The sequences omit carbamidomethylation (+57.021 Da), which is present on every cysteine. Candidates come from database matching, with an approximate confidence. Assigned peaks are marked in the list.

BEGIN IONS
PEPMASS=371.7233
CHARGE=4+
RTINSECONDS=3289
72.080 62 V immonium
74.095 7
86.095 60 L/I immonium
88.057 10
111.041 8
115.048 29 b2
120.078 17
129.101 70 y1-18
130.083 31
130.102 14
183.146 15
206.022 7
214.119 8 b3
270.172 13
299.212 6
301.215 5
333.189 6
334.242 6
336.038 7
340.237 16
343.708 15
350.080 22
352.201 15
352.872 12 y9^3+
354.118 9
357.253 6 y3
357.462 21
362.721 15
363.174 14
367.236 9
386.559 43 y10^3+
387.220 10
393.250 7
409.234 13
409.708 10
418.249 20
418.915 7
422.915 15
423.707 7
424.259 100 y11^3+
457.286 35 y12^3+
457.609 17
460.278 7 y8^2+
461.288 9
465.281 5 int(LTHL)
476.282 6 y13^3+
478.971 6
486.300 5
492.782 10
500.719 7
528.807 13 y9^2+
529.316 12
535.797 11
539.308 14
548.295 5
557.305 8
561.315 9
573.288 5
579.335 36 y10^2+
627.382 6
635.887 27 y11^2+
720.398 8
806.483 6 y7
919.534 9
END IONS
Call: GGVLTHLSSFKPLK
Match probability: 0.99
Mods: none
Molecular formula: C69H114N18O18
Precursor mass error: +5.5 ppm
Explained intensity: 50%
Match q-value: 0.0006
Protein: acetyl-CoA carboxytransferase (L484_023614, W9RPK5)
Precursor neutral mass: 1482.864 Da
Order taken from the database: S8-K11, P12-K14

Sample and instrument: Taxonomy: Morus alba. Recorded for this sample: material: suspension culture cells; extract: total protein, phenol extraction, tryptic digest; treatment: control (unelicited); time: 24 h. The sample was digested using trypsin. Instrument: 6550 iFunnel Q-TOF LC/MS, CID.